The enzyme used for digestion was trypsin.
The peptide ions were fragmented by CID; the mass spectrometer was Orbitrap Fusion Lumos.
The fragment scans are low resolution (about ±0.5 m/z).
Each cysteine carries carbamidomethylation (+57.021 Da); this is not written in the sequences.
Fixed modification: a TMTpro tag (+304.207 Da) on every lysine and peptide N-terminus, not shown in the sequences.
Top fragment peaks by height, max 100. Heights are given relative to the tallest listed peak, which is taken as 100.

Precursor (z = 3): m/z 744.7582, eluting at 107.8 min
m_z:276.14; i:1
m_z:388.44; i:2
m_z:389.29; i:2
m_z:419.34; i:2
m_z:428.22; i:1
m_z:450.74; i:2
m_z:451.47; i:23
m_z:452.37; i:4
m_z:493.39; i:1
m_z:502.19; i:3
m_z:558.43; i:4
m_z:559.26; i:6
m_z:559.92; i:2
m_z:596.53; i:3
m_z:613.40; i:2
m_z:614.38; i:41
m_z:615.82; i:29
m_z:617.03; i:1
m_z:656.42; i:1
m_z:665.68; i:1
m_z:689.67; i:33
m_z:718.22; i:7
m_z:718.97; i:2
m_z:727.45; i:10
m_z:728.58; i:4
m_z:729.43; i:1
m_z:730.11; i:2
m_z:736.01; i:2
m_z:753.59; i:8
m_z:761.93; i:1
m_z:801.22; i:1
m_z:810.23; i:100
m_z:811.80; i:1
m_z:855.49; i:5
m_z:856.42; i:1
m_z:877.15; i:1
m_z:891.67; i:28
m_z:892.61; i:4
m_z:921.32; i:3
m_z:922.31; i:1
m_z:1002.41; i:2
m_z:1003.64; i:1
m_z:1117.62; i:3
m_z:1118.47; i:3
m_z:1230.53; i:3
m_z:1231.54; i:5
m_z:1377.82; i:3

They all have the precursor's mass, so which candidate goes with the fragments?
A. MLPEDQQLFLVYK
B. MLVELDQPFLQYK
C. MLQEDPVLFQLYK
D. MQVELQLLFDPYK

Chosen: C (MLQEDPVLFQLYK). Compare the matched b and y ions: 3 for A, 9 for B, 13 for C and 2 for D.

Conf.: confident
Fragment annotation: {"451.47": "y1", "452.37": "y1 M+1", "558.43": "y6^2+", "559.26": "b7^2+", "614.38": "y2", "615.82": "b8^2+", "689.67": "b9^2+", "727.45": "y3", "728.58": "y3 M+1", "753.59": "b10^2+", "810.23": "b11^2+", "855.49": "y4", "856.42": "y4 M+1", "891.67": "b12^2+", "921.32": "b5", "922.31": "b5 M+1", "1117.62": "b7", "1118.47": "b7 M+1", "1230.53": "b8", "1377.82": "b9"}